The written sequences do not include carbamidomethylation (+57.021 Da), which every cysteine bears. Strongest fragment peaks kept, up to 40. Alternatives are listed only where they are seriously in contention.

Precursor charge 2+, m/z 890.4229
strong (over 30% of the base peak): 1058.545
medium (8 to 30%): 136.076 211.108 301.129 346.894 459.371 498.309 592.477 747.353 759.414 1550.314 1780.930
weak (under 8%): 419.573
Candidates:
1. LNDESYPTISLEENR [60%]
Precursor neutral mass: 1778.831 Da
Assignments: immonium Y = 136.076, b2-NH3 = 211.108, y6 = 747.353, y9 = 1058.545

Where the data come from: Sample conditions: organism: Helicobacter pylori. The digest was prepared with trypsin.